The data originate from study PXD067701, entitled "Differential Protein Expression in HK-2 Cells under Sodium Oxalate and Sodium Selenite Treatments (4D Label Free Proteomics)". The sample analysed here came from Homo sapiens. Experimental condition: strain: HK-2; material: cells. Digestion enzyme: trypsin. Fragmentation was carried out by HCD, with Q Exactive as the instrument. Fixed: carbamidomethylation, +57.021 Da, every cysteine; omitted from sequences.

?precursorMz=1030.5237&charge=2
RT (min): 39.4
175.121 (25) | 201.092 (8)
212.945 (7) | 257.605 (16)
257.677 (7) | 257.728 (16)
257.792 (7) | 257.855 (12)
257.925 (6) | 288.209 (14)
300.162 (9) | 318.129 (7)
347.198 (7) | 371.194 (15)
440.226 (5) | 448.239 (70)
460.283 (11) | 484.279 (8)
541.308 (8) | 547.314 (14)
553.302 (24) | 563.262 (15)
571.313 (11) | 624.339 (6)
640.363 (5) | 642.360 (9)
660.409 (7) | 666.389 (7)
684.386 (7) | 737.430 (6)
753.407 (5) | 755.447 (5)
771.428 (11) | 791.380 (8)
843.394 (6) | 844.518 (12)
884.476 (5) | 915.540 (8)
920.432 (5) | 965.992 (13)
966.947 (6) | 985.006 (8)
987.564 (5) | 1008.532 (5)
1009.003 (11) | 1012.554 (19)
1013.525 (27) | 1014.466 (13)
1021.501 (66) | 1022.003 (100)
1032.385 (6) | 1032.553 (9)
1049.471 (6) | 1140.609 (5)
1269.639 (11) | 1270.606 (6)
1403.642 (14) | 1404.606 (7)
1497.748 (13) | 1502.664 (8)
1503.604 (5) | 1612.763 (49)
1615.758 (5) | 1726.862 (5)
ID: EAVQLVNTREEVEDLCR
Confidence in the match: 0.99
Runners-up: none close
Formula: C84H142N26O32S; Intensity explained: 52%; Protein: Delta-1-pyrroline-5-carboxylate synthase (ALDH18A1, P54886); Protein's organism: Homo sapiens; Neutral mass: 2059.033 Da; Stretches of unproven order: Q4-L5, N7-R9, V12-E13, L15-C16
Peaks accounted for:
175.121 (25) [y1] | 201.092 (8) [b2]
212.945 (7) [?] | 257.605 (16) [?]
257.677 (7) [?] | 257.728 (16) [?]
257.792 (7) [?] | 257.855 (12) [?]
257.925 (6) [?] | 288.209 (14) [?]
300.162 (9) [b3] | 318.129 (7) [y2-NH3]
347.198 (7) [?] | 371.194 (15) [?]
440.226 (5) [?] | 448.239 (70) [y3]
460.283 (11) [?] | 484.279 (8) [?]
541.308 (8) [b5] | 547.314 (14) [?]
553.302 (24) [?] | 563.262 (15) [y4]
571.313 (11) [?] | 624.339 (6) [?]
640.363 (5) [b6] | 642.360 (9) [?]
660.409 (7) [?] | 666.389 (7) [?]
684.386 (7) [?] | 737.430 (6) [?]
753.407 (5) [?] | 755.447 (5) [?]
771.428 (11) [?] | 791.380 (8) [y6]
843.394 (6) [?] | 844.518 (12) [?]
884.476 (5) [?] | 915.540 (8) [?]
920.432 (5) [y7] | 965.992 (13) [y16^2]
966.947 (6) [?] | 985.006 (8) [?]
987.564 (5) [?] | 1008.532 (5) [?]
1009.003 (11) [?] | 1012.554 (19) [?]
1013.525 (27) [?] | 1014.466 (13) [?]
1021.501 (66) [prec-H2O^2] | 1022.003 (100) [prec-NH3^2]
1032.385 (6) [?] | 1032.553 (9) [?]
1049.471 (6) [y8] | 1140.609 (5) [b10]
1269.639 (11) [b11] | 1270.606 (6) [?]
1403.642 (14) [y11-NH3] | 1404.606 (7) [?]
1497.748 (13) [b13] | 1502.664 (8) [y12-NH3]
1503.604 (5) [?] | 1612.763 (49) [b14]
1615.758 (5) [y13-NH3] | 1726.862 (5) [?]